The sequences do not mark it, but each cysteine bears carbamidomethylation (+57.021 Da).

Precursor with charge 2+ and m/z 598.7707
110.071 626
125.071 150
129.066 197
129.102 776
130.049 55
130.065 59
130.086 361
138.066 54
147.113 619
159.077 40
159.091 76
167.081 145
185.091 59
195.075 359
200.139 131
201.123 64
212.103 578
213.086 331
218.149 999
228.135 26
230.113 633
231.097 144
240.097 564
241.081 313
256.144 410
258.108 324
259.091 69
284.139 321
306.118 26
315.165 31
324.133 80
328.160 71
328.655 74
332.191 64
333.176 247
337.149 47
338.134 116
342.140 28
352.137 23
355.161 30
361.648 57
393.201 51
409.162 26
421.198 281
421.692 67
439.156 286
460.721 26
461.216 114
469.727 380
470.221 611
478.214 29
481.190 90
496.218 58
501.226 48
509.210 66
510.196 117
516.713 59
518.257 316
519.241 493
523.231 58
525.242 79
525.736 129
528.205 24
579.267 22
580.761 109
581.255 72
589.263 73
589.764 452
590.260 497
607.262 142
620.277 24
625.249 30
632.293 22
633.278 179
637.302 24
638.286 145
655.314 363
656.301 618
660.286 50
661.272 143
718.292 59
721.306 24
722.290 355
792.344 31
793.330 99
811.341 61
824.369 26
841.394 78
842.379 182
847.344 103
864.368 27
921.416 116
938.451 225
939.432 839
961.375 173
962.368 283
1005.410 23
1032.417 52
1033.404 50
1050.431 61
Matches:
1. QEPWHGEN[+0.9840]AK	99%
Molecular formula: C52H73N15O18
Explained intensity: 72%
Backbone bonds with an ion: 7 of 9
Protein's organism: Homo sapiens
Precursor neutral mass: 1195.527 Da
Fragment matches:
- 110.071: immonium H
- 129.102: y1-H2O
- 130.086: y1-NH3
- 147.113: y1
- 159.091: immonium W
- 200.139: y2-H2O
- 201.123: y2-NH3
- 218.149: y2
- 230.113: a2
- 240.097: b2-H2O
- 241.081: b2-NH3
- 256.144: internal PW-CO
- 258.108: b2
- 284.139: internal PW
- 315.165: y3-H2O
- 328.655: y6++
- 333.176: y3
- 337.149: b3-H2O
- 338.134: b3-NH3
- 355.161: b3
- 421.198: internal PWH
- 421.692: y7++
- 439.156: internal HGEN[+0.9840]
- 461.216: y8-H2O++
- 470.221: y8++
- 481.190: b8-H2O++
- 501.226: y5-H2O
- 516.713: b9-H2O++
- 519.241: y5
- 523.231: b4-H2O
- 525.736: y9-H2O++
- 589.764: parent-H2O++
- 590.260: parent-NH3++
- 607.262: internal PWHGE
- 638.286: y6-H2O
- 656.301: y6
- 660.286: b5-H2O
- 661.272: b5-NH3
- 718.292: b6-NH3
- 722.290: internal PWHGEN[+0.9840]
- 824.369: y7-H2O
- 842.379: y7
- 847.344: b7-NH3
- 864.368: b7
- 921.416: y8-H2O
- 939.432: y8
- 961.375: b8-H2O
- 962.368: b8-NH3
- 1032.417: b9-H2O
- 1033.404: b9-NH3
- 1050.431: b9

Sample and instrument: The biological source of the sample is Homo sapiens. Sample details: material: seminal plasma. Protein digestion was performed with trypsin. Precursor fragmentation: HCD.